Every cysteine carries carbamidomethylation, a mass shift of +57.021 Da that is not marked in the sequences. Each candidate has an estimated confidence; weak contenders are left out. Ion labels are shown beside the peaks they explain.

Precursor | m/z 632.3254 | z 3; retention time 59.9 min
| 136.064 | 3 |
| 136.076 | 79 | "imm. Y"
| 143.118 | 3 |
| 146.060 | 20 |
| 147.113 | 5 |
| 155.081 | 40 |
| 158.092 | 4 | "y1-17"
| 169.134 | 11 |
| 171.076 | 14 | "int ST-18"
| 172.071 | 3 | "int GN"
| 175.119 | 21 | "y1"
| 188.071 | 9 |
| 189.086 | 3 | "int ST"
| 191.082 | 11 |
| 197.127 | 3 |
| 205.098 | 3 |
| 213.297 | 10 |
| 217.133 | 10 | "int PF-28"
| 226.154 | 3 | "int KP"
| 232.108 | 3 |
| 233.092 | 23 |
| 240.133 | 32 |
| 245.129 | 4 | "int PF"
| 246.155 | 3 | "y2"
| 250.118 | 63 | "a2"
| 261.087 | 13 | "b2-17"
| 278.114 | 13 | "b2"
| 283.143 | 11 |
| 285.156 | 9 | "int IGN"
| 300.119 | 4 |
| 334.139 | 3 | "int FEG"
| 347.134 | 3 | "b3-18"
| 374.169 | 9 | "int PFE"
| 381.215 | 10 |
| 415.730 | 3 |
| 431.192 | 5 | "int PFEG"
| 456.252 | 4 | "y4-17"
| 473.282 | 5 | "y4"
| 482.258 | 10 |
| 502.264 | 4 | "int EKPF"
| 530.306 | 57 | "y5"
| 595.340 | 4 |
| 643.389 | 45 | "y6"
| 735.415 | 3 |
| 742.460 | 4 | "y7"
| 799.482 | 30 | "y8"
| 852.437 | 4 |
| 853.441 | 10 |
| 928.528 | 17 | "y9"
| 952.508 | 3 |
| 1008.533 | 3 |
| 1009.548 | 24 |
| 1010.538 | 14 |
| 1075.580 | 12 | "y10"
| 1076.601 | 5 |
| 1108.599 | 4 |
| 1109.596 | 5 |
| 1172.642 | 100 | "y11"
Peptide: NYSTEKPFEGVIGNIAR
ID confidence: very strong
Theoretical neutral mass: 1893.9585 Da
Precursor error: -2.2 ppm
Backbone bonds with an ion: 11 of 16
Observed mass: 1893.954 Da
Order taken from the database: N1-Y2, S3-K6, N14-I15

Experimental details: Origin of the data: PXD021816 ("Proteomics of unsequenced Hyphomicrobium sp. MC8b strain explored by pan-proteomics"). organism=Hyphomicrobium sp. MC8b. The sample: strain: MC8b; material: cells; medium: mineral minimal medium; time: exponential phase; genome: PRJEB40967. The proteins underwent trypsin digestion. The peptides were measured on Q Exactive HF.